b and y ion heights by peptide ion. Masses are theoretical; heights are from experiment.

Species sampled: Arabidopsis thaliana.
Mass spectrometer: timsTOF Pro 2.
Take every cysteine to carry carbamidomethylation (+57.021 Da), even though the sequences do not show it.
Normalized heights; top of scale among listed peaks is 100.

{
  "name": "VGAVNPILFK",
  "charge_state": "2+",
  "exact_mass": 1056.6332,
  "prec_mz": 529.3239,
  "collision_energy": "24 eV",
  "mz": [617.402, 731.445, 830.513, 901.551, 958.572],
  "I": [88, 100, 84, 28, 66],
  "annotation": ["y5", "y6", "y7", "y8", "y9"]
}

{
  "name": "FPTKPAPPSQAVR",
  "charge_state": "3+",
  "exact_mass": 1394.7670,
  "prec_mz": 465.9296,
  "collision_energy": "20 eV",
  "mz": [345.224, 560.315, 624.857, 642.361, 657.368, 922.510],
  "I": [54, 64, 100, 69, 88, 51],
  "annotation": ["y3", "y5", "y12++", "b6", "y6", "y9"]
}

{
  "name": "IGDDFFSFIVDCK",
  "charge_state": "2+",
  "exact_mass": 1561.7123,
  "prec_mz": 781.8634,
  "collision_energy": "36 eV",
  "mz": [401.167, 422.170, 521.239, 548.235, 634.323, 695.304, 781.391, 868.423, 1015.492, 1042.488, 1141.556, 1277.587],
  "I": [69, 78, 100, 14, 57, 6, 44, 53, 88, 45, 51, 44],
  "annotation": ["b4", "y3", "y4", "b5", "y5", "b6", "y6", "y7", "y8", "b9", "b10", "y10"]
}

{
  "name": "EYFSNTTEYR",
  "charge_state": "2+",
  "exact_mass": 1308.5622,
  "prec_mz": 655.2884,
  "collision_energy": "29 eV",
  "mz": [338.182, 440.182, 467.225, 568.273, 669.320, 742.304, 783.363, 870.395, 1017.464],
  "I": [83, 53, 65, 100, 63, 48, 64, 76, 76],
  "annotation": ["y2", "b3", "y3", "y4", "y5", "b6", "y6", "y7", "y8"]
}

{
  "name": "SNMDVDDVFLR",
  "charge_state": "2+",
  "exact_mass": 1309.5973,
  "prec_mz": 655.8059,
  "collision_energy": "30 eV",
  "mz": [288.203, 333.123, 435.271, 448.150, 534.340, 649.367, 764.394, 863.462, 876.340, 978.489, 1109.530],
  "I": [37, 93, 72, 79, 72, 100, 61, 49, 68, 100, 86],
  "annotation": ["y2", "b3", "y3", "b4", "y4", "y5", "y6", "y7", "b8", "y8", "y9"]
}

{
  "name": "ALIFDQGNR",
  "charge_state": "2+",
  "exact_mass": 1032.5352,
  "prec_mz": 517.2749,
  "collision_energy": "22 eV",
  "mz": [346.183, 474.242, 589.269, 688.366, 736.337, 849.421],
  "I": [64, 95, 100, 42, 45, 20],
  "annotation": ["y3", "y4", "y5", "b6", "y6", "y7"]
}

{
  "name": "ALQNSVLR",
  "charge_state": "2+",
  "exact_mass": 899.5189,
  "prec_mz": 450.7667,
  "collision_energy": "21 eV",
  "mz": [288.203, 474.303, 588.346, 716.405, 829.489],
  "I": [67, 25, 49, 100, 28],
  "annotation": ["y2", "y4", "y5", "y6", "y7"]
}

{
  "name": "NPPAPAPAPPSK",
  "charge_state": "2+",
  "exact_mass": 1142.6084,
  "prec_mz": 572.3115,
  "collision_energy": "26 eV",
  "mz": [309.156, 596.340, 716.373, 764.430, 835.467, 932.520],
  "I": [30, 60, 86, 100, 43, 18],
  "annotation": ["b3", "y6", "b8", "y8", "y9", "y10"]
}

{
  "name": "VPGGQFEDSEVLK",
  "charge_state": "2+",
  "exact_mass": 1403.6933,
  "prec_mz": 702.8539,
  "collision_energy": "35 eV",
  "mz": [260.197, 488.308, 575.340, 586.298, 690.367, 819.409, 830.368, 966.478, 1046.443, 1094.536, 1145.511, 1151.558, 1208.579],
  "I": [85, 35, 39, 63, 76, 22, 42, 33, 7, 48, 52, 100, 30],
  "annotation": ["y2", "y4", "y5", "b6", "y6", "y7", "b8", "y8", "b10", "y9", "b11", "y10", "y11"]
}